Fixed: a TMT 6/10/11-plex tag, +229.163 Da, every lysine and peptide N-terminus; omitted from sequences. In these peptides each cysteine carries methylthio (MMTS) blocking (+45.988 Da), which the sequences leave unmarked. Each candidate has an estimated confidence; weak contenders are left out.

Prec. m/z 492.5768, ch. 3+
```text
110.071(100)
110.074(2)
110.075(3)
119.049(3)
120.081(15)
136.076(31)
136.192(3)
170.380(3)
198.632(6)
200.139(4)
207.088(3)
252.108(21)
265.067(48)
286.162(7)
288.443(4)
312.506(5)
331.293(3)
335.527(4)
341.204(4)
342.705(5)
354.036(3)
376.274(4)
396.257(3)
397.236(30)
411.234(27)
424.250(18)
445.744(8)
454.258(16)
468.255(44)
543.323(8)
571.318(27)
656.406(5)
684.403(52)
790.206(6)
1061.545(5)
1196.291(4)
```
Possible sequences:
1. GHFLHNIYPC (0.99)
Elemental formula: C65[13C]4H99N16[15N]O15S2; Matched intensity: 77%; Bonds covered: 6 of 9; Species: Oryctolagus cuniculus; Specificity: one end was not made by the enzyme; Order taken from the database: G1-H2, I7-Y8, P9-C10
What each peak is:
265.067 → y2
424.250 → b2
571.318 → b3
286.162 → b3++
684.403 → b4
342.705 → b4++
411.234 → b5++
468.255 → b6++
396.257 → a2
543.323 → a3
656.406 → a4
252.108 → int(HN)
110.071 → H immonium
120.081 → F immonium
136.076 → Y immonium

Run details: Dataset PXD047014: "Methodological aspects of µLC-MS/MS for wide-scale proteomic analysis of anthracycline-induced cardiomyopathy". The specimen is from Oryctolagus cuniculus. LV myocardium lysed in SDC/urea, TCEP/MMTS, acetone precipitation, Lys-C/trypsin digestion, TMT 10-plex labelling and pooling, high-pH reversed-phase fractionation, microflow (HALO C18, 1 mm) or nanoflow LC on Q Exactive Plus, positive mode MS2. Recorded for this sample: strain: New Zealand White; material: left ventricular myocardium; tmt channels: daunorubicin-treated and saline control, 3 animals each. The proteins were cleaved with trypsin. Ion dissociation was performed by HCD.